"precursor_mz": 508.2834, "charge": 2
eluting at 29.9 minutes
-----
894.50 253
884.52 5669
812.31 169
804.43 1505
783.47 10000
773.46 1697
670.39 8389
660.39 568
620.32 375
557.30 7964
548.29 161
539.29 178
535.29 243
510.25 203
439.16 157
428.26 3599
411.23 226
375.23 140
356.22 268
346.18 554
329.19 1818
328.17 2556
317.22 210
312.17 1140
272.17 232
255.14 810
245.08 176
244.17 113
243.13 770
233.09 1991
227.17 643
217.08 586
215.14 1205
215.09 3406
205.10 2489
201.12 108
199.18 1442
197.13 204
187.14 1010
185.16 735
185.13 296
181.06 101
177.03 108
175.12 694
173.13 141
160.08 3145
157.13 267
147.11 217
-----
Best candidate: MTLIEVGPR, confident
PTMs: none; Chemical formula: C44H78N12O13S; Monoisotopic mass: 1014.5532 Da; Backbone bonds with an ion: 8 of 8
Matched peaks: y7+ 783.47, y6+ 670.39, y5+ 557.30, y8+ 884.52, y4+ 428.26, b2-H2O+ 215.09, b3-H2O+ 328.17, a2+ 205.10, b2+ 233.09, y3+ 329.19, internal-LI-CO 199.18, internal-TL 215.14, y3-NH3+ 312.17, internal-TL-CO 187.14, y2-NH3+ 255.14, internal-IE 243.13, y1+ 175.12, internal-LI 227.17, b3+ 346.18, internal-LIE 356.22, y2+ 272.17, y4-NH3+ 411.23, internal-TL-H2O 197.13, y5-H2O+ 539.29

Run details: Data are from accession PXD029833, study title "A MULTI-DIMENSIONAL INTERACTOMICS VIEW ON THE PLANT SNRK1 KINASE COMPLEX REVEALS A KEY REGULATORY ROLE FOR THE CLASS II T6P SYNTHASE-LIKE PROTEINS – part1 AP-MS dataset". The sample comes from Arabidopsis thaliana. The proteins were cleaved with trypsin.